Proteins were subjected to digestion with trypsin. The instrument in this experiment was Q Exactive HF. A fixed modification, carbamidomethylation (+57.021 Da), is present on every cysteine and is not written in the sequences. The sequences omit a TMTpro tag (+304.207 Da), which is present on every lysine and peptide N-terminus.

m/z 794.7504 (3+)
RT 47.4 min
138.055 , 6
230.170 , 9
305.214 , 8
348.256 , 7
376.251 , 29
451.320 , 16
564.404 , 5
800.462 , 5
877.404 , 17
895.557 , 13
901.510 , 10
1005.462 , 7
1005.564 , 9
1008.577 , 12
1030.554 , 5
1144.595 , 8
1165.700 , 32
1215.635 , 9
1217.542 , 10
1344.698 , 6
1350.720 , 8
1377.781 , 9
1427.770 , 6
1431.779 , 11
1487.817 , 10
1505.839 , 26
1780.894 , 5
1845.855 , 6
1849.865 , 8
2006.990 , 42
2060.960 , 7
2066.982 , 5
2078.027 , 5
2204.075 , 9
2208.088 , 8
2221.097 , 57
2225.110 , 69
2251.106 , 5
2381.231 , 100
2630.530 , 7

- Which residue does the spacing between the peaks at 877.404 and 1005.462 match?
  Subtraction gives 128.058, which matches the residue mass of glutamine (Q) (128.059).

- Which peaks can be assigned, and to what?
  451.320 = y(1) +K, 564.404 = y(2) +I, 895.557 = y(5) +PSF, 1165.700 = y(7) +NR, 1377.781 = y(9) +PD, 1505.839 = y(10) +Q, 1780.894 = y(12) +CD, 2006.990 = y(14) +PE, 376.251 = b(1) +A, 877.404 = b(5), 1005.462 = b(6) +Q, 1217.542 = b(8) +PD, 1487.817 = y(10)-H2O, 348.256 = a(1), 305.214 = cleaved tag

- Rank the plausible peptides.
  APECDQPDNRPSFIK (almost certain)

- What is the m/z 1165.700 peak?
  The signal at m/z 1165.700 corresponds to y(7), namely the last 7 residues (NRPSFIK), charge 1+.

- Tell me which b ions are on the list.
  b1, b5, b6 and b8.